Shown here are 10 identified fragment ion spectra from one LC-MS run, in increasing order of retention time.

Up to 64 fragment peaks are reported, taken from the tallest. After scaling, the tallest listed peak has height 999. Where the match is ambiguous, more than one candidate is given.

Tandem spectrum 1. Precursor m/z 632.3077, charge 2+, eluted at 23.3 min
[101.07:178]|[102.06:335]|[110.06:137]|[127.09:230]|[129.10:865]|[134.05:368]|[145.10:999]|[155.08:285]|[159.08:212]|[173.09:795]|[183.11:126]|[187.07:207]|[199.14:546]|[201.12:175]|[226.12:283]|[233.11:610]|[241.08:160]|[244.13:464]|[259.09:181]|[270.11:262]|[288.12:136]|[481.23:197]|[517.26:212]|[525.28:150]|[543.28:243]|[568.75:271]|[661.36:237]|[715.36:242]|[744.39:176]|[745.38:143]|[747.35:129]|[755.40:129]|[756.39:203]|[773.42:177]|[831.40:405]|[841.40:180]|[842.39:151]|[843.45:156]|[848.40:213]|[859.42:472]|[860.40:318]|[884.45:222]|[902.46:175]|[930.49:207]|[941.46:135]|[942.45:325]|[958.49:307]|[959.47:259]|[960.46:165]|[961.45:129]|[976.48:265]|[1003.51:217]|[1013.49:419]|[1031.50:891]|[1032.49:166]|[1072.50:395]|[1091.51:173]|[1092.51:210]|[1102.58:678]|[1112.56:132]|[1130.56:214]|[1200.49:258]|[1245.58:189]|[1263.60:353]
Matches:
1. ATDKTKQEEVD, very high
Chemical formula: C51H86N14O23 | Explained intensity: 55% | From protein: Amelogenin, Y isoform (AMELY, Q99218) | Protein positions: 196-206 | Taxon: Homo sapiens
Ion assignments:
101.07 → imm(Q)
102.06 → imm(E)
134.05 → y1
145.10 → a2
155.08 → b2-H2O
173.09 → b2
233.11 → y2
241.08 → internal-EE-H2O
244.13 → internal-DK
259.09 → internal-EE
270.11 → b3-H2O
288.12 → b3
517.26 → b5
747.35 → y6
755.40 → b7-H2O
756.39 → b7-NH3
773.42 → b7
848.40 → y7
884.45 → b8-H2O
902.46 → b8
958.49 → y8-H2O
959.47 → y8-NH3
976.48 → y8
1003.51 → a9
1013.49 → b9-H2O
1031.50 → b9
1091.51 → y9
1102.58 → a10
1112.56 → b10-H2O
1130.56 → b10
1263.60 → precursor

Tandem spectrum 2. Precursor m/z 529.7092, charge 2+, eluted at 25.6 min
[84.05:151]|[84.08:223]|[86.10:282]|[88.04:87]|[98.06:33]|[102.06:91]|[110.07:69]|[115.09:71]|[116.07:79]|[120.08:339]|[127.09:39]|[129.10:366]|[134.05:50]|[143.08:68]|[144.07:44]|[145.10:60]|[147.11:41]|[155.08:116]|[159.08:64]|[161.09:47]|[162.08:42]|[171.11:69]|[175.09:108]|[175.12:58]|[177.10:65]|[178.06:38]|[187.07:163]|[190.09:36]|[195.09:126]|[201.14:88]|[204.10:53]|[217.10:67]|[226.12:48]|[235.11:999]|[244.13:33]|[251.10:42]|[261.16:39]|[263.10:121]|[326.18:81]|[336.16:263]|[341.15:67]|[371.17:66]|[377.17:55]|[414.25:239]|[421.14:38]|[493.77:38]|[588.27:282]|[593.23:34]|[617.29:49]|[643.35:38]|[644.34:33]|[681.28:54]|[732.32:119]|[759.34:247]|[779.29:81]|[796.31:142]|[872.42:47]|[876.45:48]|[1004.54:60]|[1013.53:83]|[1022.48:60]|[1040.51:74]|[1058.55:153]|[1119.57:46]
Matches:
1. DFDDKSM(+15.99)QG, high
Chemical formula: C42H63N11O19S | Explained intensity: 38% | From protein: Dentin sialophosphoprotein (DSPP, Q9NZW4) | Protein positions: 454-462 | Taxon: Homo sapiens
Ion assignments:
84.05 → imm(Q-NH3)
84.08 → imm(K-NH3)
88.04 → a1
120.08 → imm(F)
187.07 → y2-NH3
204.10 → y2
235.11 → a2
263.10 → b2
341.15 → y6^2
421.14 → y4-NH3
617.29 → y6-CH4SO
681.28 → y6
732.32 → y7-CH4SO
779.29 → y7-NH3
796.31 → y7

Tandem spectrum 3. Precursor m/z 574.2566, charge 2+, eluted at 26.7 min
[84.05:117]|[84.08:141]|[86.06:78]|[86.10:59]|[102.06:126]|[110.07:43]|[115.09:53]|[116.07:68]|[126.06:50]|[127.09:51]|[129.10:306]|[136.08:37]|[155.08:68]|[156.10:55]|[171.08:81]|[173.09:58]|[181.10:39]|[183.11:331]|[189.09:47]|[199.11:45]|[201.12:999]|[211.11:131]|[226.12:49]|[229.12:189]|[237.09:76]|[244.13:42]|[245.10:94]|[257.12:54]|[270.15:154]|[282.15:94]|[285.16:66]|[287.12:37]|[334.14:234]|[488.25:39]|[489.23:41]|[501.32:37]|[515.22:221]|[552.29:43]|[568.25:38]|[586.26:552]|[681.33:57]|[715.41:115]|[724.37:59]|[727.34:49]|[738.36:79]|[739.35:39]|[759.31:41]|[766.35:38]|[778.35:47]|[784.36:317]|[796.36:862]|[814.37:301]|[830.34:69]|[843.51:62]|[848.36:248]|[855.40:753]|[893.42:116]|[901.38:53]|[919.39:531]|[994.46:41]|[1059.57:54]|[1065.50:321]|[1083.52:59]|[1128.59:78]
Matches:
1. EVAGGREDPM(+15.99)A, high
Chemical formula: C45H74N14O19S | Explained intensity: 61% | From protein: Ameloblastin (AMBN, Q9NP70) | Protein positions: 264-274 | Taxon: Homo sapiens
Ion assignments:
84.05 → imm(E-H2O)
102.06 → a1
173.09 → y2-CH4SO
201.12 → a2
211.11 → b2-H2O
229.12 → b2
237.09 → y2
245.10 → internal-PM(+15.99)
270.15 → y3-CH4SO
282.15 → b3-H2O
334.14 → y3
552.29 → b6-H2O
681.33 → b7-H2O
727.34 → y7-CH4SO
784.36 → y8-CH4SO
796.36 → b8-H2O
814.37 → b8
830.34 → y8-H2O
848.36 → y8
855.40 → y9-CH4SO
893.42 → b9-H2O
901.38 → y9-H2O
919.39 → y9
994.46 → b10-CH4SO

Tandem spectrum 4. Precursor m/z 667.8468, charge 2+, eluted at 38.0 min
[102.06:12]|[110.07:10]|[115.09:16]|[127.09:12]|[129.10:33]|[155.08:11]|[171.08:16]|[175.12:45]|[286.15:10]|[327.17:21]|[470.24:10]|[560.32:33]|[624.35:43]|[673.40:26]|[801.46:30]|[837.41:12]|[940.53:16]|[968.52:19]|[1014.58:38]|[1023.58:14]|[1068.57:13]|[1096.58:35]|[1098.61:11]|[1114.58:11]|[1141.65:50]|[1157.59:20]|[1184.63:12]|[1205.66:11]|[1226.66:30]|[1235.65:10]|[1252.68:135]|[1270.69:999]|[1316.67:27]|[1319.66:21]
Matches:
1. ETM(+15.99)RQLGSLQR, high
Chemical formula: C53H95N19O19S | Explained intensity: 16% | From protein: Ameloblastin (AMBN, Q9NP70) | Protein positions: 45-55 | Taxon: Homo sapiens
Ion assignments:
102.06 → a1
175.12 → y1
286.15 → y2-NH3
470.24 → b4-CH4SO
560.32 → y5
673.40 → y6
801.46 → y7
940.53 → y8-NH3
968.52 → b9-CH4SO
1096.58 → b10-CH4SO
1141.65 → y10-CH4SO
1205.66 → y10

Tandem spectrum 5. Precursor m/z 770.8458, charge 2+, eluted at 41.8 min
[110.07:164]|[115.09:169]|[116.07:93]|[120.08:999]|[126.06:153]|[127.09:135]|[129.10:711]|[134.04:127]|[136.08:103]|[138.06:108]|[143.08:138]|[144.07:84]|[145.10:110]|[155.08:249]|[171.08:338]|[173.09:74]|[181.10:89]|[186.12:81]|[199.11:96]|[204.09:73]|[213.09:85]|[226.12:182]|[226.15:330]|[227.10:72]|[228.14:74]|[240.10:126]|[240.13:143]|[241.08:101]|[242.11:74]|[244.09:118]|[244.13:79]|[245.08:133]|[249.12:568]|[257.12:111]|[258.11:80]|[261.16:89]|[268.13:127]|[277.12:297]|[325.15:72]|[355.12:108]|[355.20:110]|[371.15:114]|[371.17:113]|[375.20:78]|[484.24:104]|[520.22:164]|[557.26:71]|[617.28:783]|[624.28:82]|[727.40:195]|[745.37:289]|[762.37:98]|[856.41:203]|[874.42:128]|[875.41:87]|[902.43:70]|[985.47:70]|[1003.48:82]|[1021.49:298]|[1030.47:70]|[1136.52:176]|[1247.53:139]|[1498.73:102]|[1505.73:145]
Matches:
1. FEQDFEKPKEED, very high
Chemical formula: C68H97N15O26 | Explained intensity: 49% | From protein: Enamelin (ENAM, Q9NRM1) | Protein positions: 220-231 | Taxon: Homo sapiens
Ion assignments:
120.08 → imm(F)
134.04 → y1
226.15 → internal-KP
240.10 → internal-EQ-H2O
244.09 → internal-QD
245.08 → y2-H2O
249.12 → a2
258.11 → internal-EQ
277.12 → b2
355.20 → internal-EKP
484.24 → internal-PKEE
520.22 → y4
617.28 → y5
624.28 → y10-NH3^2
745.37 → y6
856.41 → y7-H2O
874.42 → y7
1003.48 → y8-H2O
1021.49 → y8
1136.52 → y9
1247.53 → y10-NH3

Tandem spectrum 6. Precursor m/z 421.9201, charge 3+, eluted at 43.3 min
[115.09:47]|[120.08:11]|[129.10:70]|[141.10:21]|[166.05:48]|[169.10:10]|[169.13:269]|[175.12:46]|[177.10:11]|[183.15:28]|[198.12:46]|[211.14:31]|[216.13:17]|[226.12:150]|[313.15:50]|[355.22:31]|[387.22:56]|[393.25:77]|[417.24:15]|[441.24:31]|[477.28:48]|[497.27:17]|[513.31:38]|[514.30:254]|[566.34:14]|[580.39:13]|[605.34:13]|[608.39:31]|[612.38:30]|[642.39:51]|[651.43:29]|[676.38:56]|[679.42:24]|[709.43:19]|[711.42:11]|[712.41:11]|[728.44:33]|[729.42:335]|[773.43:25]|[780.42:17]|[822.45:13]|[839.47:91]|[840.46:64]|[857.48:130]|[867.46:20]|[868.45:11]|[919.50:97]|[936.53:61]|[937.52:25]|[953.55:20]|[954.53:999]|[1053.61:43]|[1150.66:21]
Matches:
1. IPVPQSKPLER, very high
Chemical formula: C57H98N16O16 | Explained intensity: 68% | From protein: Dentin sialophosphoprotein (DSPP, Q9NZW4) | Protein positions: 16-26 | Taxon: Homo sapiens
Ion assignments:
175.12 → y1
183.15 → a2
198.12 → internal-PQ-CO
211.14 → b2
216.13 → internal-SK
226.12 → internal-PQ
313.15 → internal-PQS
417.24 → y3
441.24 → internal-PQSK
497.27 → y4-NH3
514.30 → y4
642.39 → y5
711.42 → y6-H2O
729.42 → y6
839.47 → y7-H2O
840.46 → y7-NH3
857.48 → y7
936.53 → y8-H2O
937.52 → y8-NH3
954.53 → y8
1053.61 → y9
1150.66 → y10

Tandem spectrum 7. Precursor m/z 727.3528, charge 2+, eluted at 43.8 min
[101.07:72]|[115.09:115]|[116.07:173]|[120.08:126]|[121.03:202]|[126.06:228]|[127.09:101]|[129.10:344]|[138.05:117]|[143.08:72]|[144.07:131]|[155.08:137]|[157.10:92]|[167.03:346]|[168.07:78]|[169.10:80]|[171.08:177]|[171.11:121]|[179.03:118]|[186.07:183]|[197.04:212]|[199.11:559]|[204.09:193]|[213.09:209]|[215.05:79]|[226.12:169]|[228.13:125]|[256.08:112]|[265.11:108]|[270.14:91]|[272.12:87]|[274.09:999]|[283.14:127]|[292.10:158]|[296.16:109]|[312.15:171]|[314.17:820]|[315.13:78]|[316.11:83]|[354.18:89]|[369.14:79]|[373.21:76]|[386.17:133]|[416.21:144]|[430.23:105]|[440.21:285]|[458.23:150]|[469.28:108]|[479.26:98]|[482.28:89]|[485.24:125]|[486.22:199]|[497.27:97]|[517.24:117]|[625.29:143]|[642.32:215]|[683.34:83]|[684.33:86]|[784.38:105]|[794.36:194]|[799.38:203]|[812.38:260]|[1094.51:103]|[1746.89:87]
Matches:
1. PDVQDGSLPAGGAGVN, high
Chemical formula: C60H96N18O24 | Explained intensity: 17% | From protein: Amelotin (AMTN, Q6UX39) | Protein positions: 146-161 | Taxon: Homo sapiens
Ion assignments:
101.07 → imm(Q)
213.09 → b2
272.12 → y3-NH3
312.15 → b3
440.21 → b4
625.29 → y8-NH3
642.32 → y8
784.38 → a8
794.36 → b8-H2O
812.38 → b8
1094.51 → b12

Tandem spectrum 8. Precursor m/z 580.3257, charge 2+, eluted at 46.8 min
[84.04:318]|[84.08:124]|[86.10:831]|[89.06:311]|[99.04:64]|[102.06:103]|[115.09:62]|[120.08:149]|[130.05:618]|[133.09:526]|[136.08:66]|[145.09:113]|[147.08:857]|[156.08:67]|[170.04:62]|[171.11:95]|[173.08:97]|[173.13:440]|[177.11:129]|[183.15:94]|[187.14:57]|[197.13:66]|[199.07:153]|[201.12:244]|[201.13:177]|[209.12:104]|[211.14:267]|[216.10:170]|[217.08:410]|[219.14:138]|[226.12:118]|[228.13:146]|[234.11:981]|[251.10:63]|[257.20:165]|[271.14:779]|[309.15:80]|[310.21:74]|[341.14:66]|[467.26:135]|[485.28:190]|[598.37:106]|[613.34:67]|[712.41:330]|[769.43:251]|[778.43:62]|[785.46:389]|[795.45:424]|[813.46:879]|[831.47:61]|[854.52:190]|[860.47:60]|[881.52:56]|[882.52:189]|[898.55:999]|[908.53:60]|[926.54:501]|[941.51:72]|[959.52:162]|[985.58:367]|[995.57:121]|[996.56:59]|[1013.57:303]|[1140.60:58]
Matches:
1. SLQRLNTLSQ, very high
Chemical formula: C48H86N16O17 | Explained intensity: 65% | From protein: Ameloblastin (AMBN, Q9NP70) | Protein positions: 52-61 | Taxon: Homo sapiens
Ion assignments:
84.04 → imm(Q-NH3)
86.10 → imm(L/I)
130.05 → y1-NH3
147.08 → y1
173.13 → a2
201.12 → b2
216.10 → y2-H2O
217.08 → y2-NH3
228.13 → internal-LN
234.11 → y2
485.28 → b4
598.37 → b5
712.41 → b6
785.46 → a7
795.45 → b7-H2O
813.46 → b7
831.47 → y7
898.55 → a8
908.53 → b8-H2O
926.54 → b8
941.51 → y8-H2O
959.52 → y8
985.58 → a9
995.57 → b9-H2O
996.56 → b9-NH3
1013.57 → b9

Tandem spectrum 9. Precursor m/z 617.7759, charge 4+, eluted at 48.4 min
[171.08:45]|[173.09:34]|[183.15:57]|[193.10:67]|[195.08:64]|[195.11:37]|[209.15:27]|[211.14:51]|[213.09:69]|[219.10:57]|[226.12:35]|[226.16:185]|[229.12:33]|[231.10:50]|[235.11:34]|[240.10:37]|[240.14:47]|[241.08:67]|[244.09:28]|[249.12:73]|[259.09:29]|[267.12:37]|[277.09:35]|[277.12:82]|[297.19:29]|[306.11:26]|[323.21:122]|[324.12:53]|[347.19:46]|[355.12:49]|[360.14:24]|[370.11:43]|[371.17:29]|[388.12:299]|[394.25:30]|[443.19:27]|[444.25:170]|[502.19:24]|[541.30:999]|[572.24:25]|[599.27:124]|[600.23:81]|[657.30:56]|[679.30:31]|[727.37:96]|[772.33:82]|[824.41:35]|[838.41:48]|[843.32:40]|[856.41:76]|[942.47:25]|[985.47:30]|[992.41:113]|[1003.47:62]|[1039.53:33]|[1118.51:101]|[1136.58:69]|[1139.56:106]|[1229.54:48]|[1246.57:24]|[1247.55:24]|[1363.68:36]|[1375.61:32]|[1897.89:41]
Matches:
1. EEM(+15.99)FEQDFEKPKEEDPPKAE, high
Chemical formula: C107H158N24O41S | Explained intensity: 46% | From protein: Enamelin (ENAM, Q9NRM1) | Protein positions: 217-236 | Taxon: Homo sapiens
Ion assignments:
219.10 → y2
231.10 → a2
241.08 → b2-H2O
259.09 → b2
297.19 → internal-PKA
323.21 → internal-PPK
347.19 → y3
388.12 → b3-H2O
394.25 → internal-PPKA
444.25 → y4
541.30 → y5
599.27 → internal-PKEED
1139.56 → y10
1897.89 → y16-H2O

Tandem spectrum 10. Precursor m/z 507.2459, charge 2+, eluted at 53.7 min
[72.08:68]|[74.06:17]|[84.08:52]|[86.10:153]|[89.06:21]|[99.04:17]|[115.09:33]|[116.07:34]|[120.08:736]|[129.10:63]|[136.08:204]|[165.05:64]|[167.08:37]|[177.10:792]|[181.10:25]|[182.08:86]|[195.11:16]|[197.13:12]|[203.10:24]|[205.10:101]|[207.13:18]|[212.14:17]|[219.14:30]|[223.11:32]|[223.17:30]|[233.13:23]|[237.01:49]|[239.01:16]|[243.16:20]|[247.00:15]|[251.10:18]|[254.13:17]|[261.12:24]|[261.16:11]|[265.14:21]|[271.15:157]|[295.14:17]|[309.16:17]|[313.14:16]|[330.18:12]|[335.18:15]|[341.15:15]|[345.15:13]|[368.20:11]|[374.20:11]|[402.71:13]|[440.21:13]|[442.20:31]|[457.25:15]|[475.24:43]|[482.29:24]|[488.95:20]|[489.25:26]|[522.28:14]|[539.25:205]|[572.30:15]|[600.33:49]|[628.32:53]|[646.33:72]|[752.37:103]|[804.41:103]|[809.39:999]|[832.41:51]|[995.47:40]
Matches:
1. GFGGRPPYY, very high
Chemical formula: C49H64N12O12 | Explained intensity: 74% | From protein: Enamelin (ENAM, Q9NRM1) | Protein positions: 207-215 | Taxon: Homo sapiens
Ion assignments:
120.08 → imm(F)
136.08 → imm(Y)
177.10 → a2
182.08 → y1
195.11 → internal-PP
205.10 → b2
233.13 → internal-PY-CO
261.12 → internal-PY
271.15 → internal-GGR
335.18 → b7^2
345.15 → y2
368.20 → internal-GGRP
442.20 → y3
475.24 → b5
539.25 → y4
572.30 → b6
752.37 → y6
804.41 → a8
809.39 → y7
832.41 → b8

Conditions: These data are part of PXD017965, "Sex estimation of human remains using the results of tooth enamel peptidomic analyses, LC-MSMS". Species: Homo sapiens. Recorded for this sample: material: tooth enamel (archaeological remains). Data were acquired on peptides that had not been treated with a protease. The spectra were recorded on Q Exactive.